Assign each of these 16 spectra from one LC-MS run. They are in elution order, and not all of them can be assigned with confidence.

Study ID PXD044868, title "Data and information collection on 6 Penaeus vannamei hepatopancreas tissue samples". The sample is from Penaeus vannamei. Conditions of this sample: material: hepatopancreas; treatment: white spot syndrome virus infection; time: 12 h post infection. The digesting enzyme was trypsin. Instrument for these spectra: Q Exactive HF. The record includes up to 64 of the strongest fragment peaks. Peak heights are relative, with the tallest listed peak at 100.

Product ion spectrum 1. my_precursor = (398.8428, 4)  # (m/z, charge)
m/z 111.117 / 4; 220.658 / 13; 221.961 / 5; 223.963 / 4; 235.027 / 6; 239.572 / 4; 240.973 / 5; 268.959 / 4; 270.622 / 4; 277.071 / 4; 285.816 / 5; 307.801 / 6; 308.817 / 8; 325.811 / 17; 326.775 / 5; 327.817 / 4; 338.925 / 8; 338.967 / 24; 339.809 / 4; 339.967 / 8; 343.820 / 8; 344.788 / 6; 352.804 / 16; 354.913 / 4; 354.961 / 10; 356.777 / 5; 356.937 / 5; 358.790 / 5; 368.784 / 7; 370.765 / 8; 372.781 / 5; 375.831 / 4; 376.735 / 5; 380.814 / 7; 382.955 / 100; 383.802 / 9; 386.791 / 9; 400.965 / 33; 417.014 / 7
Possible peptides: no peptide assigned

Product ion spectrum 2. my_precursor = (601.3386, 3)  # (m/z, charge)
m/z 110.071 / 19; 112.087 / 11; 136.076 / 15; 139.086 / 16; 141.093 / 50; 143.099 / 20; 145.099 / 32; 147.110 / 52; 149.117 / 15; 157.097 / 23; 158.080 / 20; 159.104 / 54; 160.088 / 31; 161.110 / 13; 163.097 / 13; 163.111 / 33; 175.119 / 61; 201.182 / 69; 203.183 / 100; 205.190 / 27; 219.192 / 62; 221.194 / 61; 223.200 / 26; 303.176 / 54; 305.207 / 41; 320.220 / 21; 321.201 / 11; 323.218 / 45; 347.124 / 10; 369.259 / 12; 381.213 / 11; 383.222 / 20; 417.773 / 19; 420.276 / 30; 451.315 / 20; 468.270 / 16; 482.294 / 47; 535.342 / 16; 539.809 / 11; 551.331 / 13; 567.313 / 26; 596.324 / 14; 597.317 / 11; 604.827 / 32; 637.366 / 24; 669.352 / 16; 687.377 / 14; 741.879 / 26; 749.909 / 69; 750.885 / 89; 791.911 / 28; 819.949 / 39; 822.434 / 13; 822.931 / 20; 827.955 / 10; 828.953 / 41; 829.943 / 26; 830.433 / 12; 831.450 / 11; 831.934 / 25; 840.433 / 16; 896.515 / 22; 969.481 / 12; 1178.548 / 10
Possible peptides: unidentified

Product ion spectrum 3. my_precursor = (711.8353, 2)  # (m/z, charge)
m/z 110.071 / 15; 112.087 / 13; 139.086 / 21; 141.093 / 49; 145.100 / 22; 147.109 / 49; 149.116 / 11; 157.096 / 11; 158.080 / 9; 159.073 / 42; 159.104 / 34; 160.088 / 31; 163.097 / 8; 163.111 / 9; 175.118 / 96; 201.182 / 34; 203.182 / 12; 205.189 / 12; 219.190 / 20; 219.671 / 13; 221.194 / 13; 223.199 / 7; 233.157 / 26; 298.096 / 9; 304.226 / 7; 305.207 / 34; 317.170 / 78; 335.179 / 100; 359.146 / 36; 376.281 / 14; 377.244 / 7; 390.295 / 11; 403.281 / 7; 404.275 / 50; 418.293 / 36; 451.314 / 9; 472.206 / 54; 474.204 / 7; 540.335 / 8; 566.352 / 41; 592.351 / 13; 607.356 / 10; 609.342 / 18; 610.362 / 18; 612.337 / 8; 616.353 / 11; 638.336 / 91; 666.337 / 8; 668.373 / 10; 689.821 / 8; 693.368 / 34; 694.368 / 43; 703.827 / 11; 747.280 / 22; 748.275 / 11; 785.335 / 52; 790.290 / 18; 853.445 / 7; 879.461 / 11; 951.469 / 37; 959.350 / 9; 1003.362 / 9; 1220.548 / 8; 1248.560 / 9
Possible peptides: unassigned

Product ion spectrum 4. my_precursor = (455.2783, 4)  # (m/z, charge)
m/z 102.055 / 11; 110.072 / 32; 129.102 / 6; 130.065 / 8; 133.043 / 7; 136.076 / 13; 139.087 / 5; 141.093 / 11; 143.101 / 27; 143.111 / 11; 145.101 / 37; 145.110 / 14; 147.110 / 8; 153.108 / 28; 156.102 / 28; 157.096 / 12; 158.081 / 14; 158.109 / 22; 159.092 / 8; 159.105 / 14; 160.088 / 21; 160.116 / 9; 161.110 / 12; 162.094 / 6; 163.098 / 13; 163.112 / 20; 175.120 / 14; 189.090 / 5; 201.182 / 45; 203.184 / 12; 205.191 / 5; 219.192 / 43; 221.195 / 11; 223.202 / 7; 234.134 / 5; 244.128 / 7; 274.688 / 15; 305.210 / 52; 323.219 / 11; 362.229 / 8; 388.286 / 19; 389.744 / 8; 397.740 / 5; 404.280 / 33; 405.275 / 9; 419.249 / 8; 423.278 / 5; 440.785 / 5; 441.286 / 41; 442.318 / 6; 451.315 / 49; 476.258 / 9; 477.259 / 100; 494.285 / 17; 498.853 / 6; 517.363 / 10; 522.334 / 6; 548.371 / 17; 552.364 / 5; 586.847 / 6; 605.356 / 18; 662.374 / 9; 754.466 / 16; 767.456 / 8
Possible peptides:
#1 [iTRAQ8plex]-VIEEC[Carbamidomethyl]K[iTRAQ8plex]K[iTRAQ8plex]: 0.90
Identified fragments: 102.055 E immonium | 133.043 C(cam) immonium | 305.210 cleaved tag | 404.280 b1 | 442.318 y2++ | 451.315 y1 | 517.363 b2 | 586.847 y4++

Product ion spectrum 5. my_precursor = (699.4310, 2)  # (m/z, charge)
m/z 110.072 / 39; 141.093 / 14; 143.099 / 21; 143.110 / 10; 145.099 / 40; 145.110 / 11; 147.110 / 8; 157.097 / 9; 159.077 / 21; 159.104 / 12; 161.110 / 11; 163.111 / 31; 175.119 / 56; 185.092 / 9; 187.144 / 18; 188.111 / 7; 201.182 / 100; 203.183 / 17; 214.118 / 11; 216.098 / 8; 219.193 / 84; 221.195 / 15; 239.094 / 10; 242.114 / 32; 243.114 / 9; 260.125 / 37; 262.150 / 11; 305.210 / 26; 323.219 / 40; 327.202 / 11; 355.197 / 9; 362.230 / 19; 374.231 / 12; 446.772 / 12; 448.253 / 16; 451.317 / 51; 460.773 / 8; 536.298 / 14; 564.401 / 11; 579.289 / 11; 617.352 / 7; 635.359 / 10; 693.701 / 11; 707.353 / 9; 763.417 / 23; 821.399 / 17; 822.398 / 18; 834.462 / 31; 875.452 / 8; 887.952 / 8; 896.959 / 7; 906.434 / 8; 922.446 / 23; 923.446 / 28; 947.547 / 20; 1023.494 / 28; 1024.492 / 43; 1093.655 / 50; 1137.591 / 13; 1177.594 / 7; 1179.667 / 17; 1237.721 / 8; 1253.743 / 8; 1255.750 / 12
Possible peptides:
#1 [iTRAQ8plex]-GSSVQAIK[iTRAQ8plex]: 0.80
#2 something unlisted: 0.20
Identified fragments: 305.210 cleaved tag | 362.230 b1 | 451.317 y1 | 536.298 b3 | 564.401 y2 | 617.352 b4-H2O | 635.359 b4 | 763.417 b5 | 834.462 b6 | 947.547 b7

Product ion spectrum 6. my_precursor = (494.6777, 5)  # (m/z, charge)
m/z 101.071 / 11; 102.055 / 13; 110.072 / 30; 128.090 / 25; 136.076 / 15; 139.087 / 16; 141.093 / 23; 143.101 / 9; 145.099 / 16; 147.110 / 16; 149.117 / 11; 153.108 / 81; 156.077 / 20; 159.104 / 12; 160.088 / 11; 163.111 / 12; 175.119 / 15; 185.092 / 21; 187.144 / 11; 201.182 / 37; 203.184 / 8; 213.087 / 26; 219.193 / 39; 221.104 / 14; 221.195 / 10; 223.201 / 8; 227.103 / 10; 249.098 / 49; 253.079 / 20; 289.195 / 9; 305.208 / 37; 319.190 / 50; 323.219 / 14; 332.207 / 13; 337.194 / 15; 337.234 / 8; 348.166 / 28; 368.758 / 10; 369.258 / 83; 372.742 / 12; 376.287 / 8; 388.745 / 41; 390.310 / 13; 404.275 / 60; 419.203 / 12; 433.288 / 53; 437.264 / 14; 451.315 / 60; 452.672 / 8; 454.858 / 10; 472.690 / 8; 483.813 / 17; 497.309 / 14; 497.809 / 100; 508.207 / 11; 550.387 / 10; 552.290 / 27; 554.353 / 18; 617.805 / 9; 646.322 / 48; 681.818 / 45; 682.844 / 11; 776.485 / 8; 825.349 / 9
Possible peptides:
#1 [iTRAQ8plex]-K[iTRAQ8plex]QELAGMDDEHRK[iTRAQ8plex]: 0.99
Identified fragments: 101.071 Q immonium | 102.055 E immonium | 110.072 H immonium | 369.258 b1++ | 372.742 y3++ | 433.288 b2++ | 437.264 y4++ | 451.315 y1 | 497.809 b3++ | 552.290 y6++ | 554.353 b4++ | 617.805 y7++ | 646.322 y8++

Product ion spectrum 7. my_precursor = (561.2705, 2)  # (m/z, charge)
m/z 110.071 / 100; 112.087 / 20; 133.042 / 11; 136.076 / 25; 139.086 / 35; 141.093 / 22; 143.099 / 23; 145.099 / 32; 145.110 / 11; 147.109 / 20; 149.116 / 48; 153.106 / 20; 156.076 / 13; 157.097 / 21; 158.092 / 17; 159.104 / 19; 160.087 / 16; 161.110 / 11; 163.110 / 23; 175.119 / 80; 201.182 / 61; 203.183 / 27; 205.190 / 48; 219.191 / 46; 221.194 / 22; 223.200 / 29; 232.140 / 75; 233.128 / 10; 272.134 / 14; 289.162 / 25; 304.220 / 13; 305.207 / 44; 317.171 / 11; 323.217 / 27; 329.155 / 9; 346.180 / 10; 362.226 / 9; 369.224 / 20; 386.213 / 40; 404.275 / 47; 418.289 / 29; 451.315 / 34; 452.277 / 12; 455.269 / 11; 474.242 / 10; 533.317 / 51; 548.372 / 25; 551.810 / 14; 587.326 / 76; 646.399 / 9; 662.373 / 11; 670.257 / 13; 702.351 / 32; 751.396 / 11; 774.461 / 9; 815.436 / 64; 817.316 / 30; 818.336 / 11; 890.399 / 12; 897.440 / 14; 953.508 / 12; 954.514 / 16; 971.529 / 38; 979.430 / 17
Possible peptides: not identified

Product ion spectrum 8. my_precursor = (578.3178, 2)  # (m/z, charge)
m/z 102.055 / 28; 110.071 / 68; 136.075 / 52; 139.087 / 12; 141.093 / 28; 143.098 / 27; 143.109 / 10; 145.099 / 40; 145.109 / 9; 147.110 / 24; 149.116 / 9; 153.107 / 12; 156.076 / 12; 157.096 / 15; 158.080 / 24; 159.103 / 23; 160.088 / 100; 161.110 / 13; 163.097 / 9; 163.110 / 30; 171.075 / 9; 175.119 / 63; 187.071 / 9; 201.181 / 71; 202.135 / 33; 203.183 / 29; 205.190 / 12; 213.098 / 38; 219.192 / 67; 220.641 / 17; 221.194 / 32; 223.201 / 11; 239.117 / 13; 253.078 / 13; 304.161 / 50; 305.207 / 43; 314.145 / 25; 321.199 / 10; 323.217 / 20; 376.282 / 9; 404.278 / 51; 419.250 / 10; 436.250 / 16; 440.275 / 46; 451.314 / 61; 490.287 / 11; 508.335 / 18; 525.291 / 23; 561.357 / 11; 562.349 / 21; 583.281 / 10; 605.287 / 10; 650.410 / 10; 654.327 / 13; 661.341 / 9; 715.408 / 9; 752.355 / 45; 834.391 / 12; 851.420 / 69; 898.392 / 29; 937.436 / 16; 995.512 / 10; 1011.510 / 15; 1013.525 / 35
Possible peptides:
#1 [iTRAQ8plex]-VFTAEER: 0.50
#2 something unlisted: 0.50
Identified fragments: 102.055 E immonium | 175.119 y1 | 304.161 y2 | 376.282 a1 | 404.278 b1 | 605.287 y5 | 752.355 y6

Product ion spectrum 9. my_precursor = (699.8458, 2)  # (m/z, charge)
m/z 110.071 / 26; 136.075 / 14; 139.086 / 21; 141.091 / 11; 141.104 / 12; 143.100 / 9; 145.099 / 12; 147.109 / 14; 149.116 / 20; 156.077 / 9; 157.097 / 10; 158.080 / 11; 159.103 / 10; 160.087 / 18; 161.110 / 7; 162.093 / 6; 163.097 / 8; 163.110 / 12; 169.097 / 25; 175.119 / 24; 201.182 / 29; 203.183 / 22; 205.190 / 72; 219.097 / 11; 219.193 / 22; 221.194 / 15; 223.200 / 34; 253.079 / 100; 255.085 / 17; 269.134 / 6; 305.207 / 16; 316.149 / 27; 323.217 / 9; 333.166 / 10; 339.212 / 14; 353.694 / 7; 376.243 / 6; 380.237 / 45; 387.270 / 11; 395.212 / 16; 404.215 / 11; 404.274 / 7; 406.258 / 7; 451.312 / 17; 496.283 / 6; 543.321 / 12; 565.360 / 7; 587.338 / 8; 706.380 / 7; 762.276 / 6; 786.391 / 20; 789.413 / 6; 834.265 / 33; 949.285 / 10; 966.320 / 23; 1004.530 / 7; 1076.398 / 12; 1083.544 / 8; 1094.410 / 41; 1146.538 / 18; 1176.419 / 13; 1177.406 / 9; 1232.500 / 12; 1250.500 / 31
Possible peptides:
#1 [iTRAQ8plex]-THYTFEPAE: 0.75
#2 something unlisted: 0.25
Identified fragments: 110.071 H immonium | 136.075 Y immonium | 219.097 y2 | 316.149 y3 | 395.212 b4-H2O++ | 404.215 b4++ | 406.258 b1 | 543.321 b2 | 706.380 b3 | 789.413 b4-H2O | 1083.544 b6

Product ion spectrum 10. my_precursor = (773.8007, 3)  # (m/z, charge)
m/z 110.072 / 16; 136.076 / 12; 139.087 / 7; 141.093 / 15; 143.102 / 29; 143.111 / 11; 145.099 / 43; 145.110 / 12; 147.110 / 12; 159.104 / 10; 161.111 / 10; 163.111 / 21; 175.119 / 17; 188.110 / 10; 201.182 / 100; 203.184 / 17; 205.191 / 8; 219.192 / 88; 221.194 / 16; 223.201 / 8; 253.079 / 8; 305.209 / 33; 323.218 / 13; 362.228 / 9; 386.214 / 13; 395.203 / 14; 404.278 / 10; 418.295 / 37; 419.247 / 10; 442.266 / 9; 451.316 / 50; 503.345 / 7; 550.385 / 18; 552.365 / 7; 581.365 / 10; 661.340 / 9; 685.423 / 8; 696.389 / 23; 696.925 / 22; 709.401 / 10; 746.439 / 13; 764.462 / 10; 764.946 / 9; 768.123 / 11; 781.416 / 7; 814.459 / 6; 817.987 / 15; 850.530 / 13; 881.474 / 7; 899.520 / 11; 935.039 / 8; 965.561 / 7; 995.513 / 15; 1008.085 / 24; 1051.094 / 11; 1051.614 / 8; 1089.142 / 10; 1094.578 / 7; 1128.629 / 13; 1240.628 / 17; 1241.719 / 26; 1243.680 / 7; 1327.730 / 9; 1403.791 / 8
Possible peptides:
#1 [iTRAQ8plex]-RK[iTRAQ8plex]LEEQIEYAK[iTRAQ8plex]: 0.70
#2 something unlisted: 0.30
Identified fragments: 136.076 Y immonium | 451.316 y1 | 685.423 y3 | 696.925 b6++ | 768.123 prec-NH3+++ | 814.459 y4 | 817.987 b8++ | 899.520 b9++ | 935.039 b10++

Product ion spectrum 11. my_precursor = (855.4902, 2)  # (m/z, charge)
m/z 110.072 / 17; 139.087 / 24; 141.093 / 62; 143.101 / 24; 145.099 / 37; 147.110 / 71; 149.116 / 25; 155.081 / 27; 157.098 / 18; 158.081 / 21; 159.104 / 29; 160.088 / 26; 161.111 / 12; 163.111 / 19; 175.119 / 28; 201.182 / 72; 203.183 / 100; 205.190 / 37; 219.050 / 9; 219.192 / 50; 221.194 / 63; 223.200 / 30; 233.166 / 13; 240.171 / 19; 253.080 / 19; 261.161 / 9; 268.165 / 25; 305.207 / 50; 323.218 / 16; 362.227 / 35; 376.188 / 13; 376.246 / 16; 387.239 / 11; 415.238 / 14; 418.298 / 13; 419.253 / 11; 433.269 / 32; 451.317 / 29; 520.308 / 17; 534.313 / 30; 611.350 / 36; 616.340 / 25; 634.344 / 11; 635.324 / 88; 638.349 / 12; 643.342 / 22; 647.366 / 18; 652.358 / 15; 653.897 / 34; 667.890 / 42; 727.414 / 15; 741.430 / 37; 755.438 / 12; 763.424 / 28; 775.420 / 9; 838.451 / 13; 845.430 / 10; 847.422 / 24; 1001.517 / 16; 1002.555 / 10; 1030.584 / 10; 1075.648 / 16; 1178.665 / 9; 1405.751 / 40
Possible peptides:
#1 [iTRAQ8plex]-QVDQLEIEK[iTRAQ8plex]: 0.30
#2 something unlisted: 0.70
Identified fragments: 433.269 b1 | 451.317 y1 | 647.366 b3 | 775.420 b4 | 1178.665 y7

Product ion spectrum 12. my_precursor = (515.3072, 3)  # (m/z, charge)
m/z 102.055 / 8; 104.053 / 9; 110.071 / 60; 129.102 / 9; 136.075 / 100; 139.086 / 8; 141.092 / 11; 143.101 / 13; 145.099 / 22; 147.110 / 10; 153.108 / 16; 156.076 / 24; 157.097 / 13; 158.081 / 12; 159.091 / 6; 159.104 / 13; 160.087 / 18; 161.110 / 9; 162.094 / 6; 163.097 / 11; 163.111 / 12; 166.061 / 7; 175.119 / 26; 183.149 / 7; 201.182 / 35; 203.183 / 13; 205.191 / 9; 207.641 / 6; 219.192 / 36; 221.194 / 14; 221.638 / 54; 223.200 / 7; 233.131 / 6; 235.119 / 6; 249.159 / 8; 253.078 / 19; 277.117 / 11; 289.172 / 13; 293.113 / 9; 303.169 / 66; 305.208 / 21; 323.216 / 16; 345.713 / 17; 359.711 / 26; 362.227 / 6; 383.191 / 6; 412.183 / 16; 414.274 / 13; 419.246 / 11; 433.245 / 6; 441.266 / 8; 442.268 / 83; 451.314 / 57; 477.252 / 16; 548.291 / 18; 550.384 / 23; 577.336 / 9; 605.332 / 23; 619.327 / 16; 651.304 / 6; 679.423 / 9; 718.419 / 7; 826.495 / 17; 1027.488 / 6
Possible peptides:
#1 [iTRAQ8plex]-NWLFVEK[iTRAQ8plex]: 0.40
#2 something unlisted: 0.60
Identified fragments: 102.055 E immonium | 159.091 W immonium | 419.246 b1 | 451.314 y1 | 577.336 a2 | 605.332 b2 | 679.423 y3 | 718.419 b3 | 826.495 y4

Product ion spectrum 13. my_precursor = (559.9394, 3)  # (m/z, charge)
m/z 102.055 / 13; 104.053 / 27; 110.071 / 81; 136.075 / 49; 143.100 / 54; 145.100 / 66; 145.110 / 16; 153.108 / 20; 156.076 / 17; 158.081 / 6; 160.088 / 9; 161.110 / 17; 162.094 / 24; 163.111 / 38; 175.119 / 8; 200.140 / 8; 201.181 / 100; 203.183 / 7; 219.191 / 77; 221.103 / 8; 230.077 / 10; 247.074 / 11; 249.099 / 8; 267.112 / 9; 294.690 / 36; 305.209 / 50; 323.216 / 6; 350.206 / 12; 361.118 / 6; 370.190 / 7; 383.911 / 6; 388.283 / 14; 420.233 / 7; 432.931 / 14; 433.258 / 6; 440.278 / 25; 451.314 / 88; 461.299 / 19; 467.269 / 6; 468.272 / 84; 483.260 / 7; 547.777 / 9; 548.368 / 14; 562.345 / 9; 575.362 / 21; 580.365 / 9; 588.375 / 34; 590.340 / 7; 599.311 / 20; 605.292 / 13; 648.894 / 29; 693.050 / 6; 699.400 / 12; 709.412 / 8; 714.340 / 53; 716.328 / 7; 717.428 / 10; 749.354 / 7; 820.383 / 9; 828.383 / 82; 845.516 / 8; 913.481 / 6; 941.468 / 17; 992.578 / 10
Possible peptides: no reliable match

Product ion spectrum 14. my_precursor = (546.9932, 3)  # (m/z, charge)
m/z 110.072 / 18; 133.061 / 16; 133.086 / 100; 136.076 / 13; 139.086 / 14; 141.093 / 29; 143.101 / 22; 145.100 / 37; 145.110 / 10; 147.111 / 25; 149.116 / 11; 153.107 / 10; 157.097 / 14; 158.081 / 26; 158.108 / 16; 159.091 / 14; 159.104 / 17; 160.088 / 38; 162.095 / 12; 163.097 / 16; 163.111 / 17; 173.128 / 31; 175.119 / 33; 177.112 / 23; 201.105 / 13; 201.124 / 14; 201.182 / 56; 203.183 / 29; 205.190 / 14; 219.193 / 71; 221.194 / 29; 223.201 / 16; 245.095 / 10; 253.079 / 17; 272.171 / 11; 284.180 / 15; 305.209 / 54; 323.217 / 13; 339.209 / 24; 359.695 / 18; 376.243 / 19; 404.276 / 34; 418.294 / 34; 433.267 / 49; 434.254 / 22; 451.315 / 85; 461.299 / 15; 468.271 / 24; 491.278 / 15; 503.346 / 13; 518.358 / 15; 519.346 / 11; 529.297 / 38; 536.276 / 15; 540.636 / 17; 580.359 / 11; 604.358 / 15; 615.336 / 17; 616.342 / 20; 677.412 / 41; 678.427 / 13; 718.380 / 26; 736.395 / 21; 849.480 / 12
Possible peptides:
#1 [iTRAQ8plex]-AC[Carbamidomethyl]ISILPEK[iTRAQ8plex]: 0.90
Identified fragments: 339.209 y3++ | 376.243 b1 | 451.315 y1 | 536.276 b2 | 580.359 y2 | 677.412 y3 | 718.380 b4-H2O | 736.395 b4 | 849.480 b5

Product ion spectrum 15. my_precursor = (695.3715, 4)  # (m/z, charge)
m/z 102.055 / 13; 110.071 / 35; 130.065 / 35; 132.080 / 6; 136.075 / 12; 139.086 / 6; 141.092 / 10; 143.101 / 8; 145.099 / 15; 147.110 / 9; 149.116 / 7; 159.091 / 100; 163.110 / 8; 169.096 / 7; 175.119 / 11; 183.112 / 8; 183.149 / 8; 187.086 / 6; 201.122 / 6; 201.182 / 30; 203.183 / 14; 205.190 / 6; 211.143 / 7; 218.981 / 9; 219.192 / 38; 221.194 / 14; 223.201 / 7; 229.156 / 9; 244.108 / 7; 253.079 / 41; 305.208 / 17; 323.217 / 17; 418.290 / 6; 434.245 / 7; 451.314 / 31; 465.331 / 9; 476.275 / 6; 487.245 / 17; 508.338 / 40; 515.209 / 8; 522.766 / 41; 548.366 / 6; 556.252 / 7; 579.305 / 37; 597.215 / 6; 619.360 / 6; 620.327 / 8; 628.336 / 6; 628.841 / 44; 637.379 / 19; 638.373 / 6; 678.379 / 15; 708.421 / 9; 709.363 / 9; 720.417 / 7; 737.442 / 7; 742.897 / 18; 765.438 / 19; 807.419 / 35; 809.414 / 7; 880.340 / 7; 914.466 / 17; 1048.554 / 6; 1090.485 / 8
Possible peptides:
#1 [iTRAQ8plex]-TETEAHALVVEEVDWGAEGK[iTRAQ8plex]: 0.90
Identified fragments: 102.055 E immonium | 110.071 H immonium | 159.091 W immonium | 244.108 internal WG | 451.314 y1 | 487.245 b6++ | 508.338 y2 | 522.766 b7++ | 579.305 b8++ | 628.841 b9++ | 637.379 y3 | 678.379 b10++ | 708.421 y4 | 742.897 b11++ | 765.438 y5 | 807.419 b12++ | 914.466 b14++

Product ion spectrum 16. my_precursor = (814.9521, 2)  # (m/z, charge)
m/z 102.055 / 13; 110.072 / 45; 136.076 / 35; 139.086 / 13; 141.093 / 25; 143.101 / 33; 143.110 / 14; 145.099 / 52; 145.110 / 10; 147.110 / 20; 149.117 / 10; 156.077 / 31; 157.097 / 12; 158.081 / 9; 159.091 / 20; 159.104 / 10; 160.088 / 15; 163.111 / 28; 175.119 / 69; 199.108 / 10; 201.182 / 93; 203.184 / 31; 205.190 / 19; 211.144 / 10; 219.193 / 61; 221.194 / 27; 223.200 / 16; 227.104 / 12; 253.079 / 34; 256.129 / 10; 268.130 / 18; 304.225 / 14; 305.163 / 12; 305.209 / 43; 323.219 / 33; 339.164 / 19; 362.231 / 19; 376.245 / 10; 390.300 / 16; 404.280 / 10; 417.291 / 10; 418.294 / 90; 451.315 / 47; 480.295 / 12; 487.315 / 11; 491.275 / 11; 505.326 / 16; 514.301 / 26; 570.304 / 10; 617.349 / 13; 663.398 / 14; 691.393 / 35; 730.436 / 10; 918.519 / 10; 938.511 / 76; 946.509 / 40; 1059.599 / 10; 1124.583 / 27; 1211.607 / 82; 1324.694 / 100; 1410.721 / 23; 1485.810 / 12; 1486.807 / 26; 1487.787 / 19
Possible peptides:
#1 [iTRAQ8plex]-LSGEPSAIFTFR: 0.85
#2 something unlisted: 0.15
Identified fragments: 102.055 E immonium | 175.119 y1 | 256.129 internal PSA | 305.163 y2-NH3 | 390.300 a1 | 418.294 b1 | 487.315 b2-H2O | 505.326 b2 | 570.304 y4 | 663.398 a4 | 691.393 b4 | 918.519 a7 | 938.511 y8 | 946.509 b7 | 1059.599 b8 | 1124.583 y10 | 1211.607 y11